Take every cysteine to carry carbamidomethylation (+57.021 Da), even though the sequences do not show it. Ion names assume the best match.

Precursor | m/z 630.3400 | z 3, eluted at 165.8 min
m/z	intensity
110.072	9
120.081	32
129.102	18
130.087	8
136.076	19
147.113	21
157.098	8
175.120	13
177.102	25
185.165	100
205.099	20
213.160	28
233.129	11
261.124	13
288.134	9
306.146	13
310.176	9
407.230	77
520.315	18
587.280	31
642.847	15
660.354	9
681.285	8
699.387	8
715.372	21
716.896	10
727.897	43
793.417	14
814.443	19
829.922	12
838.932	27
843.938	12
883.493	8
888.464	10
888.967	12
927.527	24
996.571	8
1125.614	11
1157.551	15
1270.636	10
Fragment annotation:
y1	147.11
y2	310.18
y3	407.23
y4	520.32
y7	883.49
y8	996.57
y9	1125.61
y11++	660.35
y12++	716.90
y14++	838.93
y15++	888.46
b2	213.16
b11	1270.64
y1-H2O	129.10
y1-NH3	130.09
y14-H2O++	829.92
a2	185.17
internal PY-CO	233.13
internal PY	261.12
imm(H)	110.07
imm(Y)	136.08
y15++ M+1	888.97
Possible peptides:
  LVEDIGHELTYVLPYK (very strong)
Formula: C89H137N19O26; Monoisotopic mass: 1887.9982 Da; Precursor error: -0.0 ppm; Protein: P-type phospholipid transporter (ABCA1, A0A8V0YUL4); Protein positions: 1203-1218

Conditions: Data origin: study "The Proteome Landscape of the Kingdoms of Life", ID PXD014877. Sample details: organism: Gallus gallus; fraction: high-pH fraction 7. Protein cleavage by trypsin. Fragment spectra were generated by HCD and measured on Q Exactive.